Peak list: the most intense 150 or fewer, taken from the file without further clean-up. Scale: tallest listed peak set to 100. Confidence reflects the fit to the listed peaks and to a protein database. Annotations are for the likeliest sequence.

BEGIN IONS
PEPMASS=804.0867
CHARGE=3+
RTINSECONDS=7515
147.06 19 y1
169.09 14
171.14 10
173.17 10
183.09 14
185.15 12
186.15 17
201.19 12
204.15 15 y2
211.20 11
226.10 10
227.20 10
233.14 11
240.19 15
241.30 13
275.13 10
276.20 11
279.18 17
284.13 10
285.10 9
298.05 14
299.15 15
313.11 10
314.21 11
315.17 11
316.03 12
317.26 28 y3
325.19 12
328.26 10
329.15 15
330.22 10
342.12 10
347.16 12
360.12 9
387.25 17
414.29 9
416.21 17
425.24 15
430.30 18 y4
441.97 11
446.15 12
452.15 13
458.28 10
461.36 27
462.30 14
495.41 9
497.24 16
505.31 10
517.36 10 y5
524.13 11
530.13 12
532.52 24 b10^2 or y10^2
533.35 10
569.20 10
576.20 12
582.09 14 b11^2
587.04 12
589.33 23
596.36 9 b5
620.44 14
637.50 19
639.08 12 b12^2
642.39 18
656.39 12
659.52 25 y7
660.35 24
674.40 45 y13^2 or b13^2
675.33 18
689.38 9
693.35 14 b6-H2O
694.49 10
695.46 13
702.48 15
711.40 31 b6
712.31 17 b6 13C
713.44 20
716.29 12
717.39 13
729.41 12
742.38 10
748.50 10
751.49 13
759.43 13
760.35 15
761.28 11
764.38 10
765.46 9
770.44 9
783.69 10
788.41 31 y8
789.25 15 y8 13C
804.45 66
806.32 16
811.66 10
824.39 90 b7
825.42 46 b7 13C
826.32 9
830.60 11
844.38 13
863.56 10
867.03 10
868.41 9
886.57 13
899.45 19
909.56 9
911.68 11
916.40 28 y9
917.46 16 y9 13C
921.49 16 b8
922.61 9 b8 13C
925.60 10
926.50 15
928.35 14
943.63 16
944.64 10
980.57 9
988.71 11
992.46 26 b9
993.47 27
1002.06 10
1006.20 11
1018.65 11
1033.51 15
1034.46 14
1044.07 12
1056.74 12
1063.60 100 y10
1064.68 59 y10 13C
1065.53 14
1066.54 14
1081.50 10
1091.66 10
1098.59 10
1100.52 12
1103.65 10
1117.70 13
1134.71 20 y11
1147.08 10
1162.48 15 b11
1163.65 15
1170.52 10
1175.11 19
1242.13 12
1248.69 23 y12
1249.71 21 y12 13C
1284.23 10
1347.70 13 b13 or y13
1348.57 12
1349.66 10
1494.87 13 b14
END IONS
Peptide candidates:
* [+42.0106]-HLVM[+15.9949]GDIPAAVNAFQEAASLLGK	tentative
Precursor neutral mass: 2409.238 Da

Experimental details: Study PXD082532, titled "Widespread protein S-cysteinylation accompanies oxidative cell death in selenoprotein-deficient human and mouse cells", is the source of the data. The study covers Homo sapiens and Mus musculus. Sample details: extract: in-gel tryptic digest. The proteins underwent trypsin digestion. Run on Orbitrap Fusion Lumos, fragmented with HCD. Fragment tolerance: 0.5 m/z.